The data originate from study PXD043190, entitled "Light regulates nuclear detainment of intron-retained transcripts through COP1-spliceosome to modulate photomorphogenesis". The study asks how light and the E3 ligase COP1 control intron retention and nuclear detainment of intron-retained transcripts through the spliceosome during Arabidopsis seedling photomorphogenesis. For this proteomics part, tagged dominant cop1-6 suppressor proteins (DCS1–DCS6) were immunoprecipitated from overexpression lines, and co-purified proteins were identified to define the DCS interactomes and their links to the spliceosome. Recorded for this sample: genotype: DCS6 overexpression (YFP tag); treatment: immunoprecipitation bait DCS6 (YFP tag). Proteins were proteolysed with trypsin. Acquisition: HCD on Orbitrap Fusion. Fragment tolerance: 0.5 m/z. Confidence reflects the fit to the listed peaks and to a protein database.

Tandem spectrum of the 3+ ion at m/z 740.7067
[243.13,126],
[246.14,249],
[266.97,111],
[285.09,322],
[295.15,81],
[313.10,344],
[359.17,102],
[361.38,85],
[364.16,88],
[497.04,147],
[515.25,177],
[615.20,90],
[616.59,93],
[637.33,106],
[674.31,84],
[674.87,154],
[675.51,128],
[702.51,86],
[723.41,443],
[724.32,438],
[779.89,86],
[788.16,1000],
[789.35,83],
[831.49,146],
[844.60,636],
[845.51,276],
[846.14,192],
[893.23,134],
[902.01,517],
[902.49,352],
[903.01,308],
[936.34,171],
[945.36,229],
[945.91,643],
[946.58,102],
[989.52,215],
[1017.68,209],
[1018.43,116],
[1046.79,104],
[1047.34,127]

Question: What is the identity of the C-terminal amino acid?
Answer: It is lysine (K).

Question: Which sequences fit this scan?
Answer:
#1 EGGSSDLEVDRLMEELTLVK (confidence 99%)

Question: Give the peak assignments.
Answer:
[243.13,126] [none],
[246.14,249] [y2],
[266.97,111] [none],
[285.09,322] [none],
[295.15,81] [none],
[313.10,344] [b4-H2O],
[359.17,102] [y3],
[361.38,85] [none],
[364.16,88] [none],
[497.04,147] [none],
[515.25,177] [b6-H2O],
[615.20,90] [none],
[616.59,93] [y10^2+],
[637.33,106] [none],
[674.31,84] [y11^2+],
[674.87,154] [none],
[675.51,128] [none],
[702.51,86] [y6],
[723.41,443] [y12^2+],
[724.32,438] [none],
[779.89,86] [none],
[788.16,1000] [y13^2+],
[789.35,83] [none],
[831.49,146] [y7],
[844.60,636] [y14^2+],
[845.51,276] [none],
[846.14,192] [none],
[893.23,134] [none],
[902.01,517] [y15^2+],
[902.49,352] [none],
[903.01,308] [none],
[936.34,171] [none],
[945.36,229] [none],
[945.91,643] [y16^2+],
[946.58,102] [none],
[989.52,215] [none],
[1017.68,209] [y18^2+],
[1018.43,116] [none],
[1046.79,104] [none],
[1047.34,127] [none]

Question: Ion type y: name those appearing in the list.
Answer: y2, y3, y6, y7, y10, y11, y12, y13, y14, y15, y16 and y18.

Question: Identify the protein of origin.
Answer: UDP-glycosyltransferase 73B1 (UGT73B1, Q8VZE9), residues 463 to 482 (shared; other genes: 2).

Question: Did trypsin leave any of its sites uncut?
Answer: 1 found, after R11.